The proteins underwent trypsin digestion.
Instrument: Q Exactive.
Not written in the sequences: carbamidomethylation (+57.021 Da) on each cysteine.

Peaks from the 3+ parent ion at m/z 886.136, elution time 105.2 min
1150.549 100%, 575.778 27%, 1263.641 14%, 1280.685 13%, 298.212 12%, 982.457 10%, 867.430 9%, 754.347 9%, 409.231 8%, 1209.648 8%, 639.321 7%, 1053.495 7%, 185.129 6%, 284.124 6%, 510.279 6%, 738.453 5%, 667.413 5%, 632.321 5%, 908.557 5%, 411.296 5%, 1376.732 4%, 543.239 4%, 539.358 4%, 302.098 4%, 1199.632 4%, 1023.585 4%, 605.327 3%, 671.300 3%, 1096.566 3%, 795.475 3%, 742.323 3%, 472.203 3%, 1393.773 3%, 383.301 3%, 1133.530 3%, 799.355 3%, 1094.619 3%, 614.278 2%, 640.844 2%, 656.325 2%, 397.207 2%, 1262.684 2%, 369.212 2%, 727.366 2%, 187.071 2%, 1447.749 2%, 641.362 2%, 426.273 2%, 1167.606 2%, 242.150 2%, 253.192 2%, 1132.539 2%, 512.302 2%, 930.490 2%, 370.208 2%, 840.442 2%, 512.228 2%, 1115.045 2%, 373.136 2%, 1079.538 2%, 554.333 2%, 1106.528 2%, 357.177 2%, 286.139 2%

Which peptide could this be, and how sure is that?
LALLQQAGLDADALLPADIDETPHR
Estimated confidence: 99%

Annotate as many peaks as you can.
1150.549 y10 | 575.778 y10^2 | 1263.641 y11 | 1280.685 b13 | 298.212 b3 | 982.457 y8 | 867.430 y7 | 754.347 y6 | 409.231 y3 | 1209.648 b12 | 639.321 y5 | 1053.495 y9 | 185.129 b2 | 284.124 PAD internal | 510.279 y4 | 738.453 b7 | 667.413 b6 | 632.321 y11^2 | 908.557 b9 | 411.296 b4 | 539.358 b5 | 302.098 DAD internal | 1023.585 b10 | 795.475 b8 | 1393.773 b14 | 383.301 a4 | 1133.530 y10-NH3 | 1094.619 b11 | 397.207 LPAD internal | 1262.684 b13-H2O | 187.071 DA internal | 1447.749 y13 | 426.273 ALLQ internal | 242.150 LQ internal | 1132.539 y10-H2O | 370.208 LQQ internal | 1115.045 y21-NH3^2 | 373.136 DADA internal | 357.177 AGLD internal | 286.139 GLD internal

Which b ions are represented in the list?
b2, b3, b4, b5, b6, b7, b8, b9, b10, b11, b12, b13 and b14.

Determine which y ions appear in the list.
y3, y4, y5, y6, y7, y8, y9, y10, y11 and y13.

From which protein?
dTTP/UTP pyrophosphatase (maf, A0ABX6EGI0, Methylocystis rosea), residues 22 to 46.

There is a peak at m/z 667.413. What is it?
m/z: 667.413 | Ion: b6 | Description: the first 6 residues (LALLQQ), charge 1+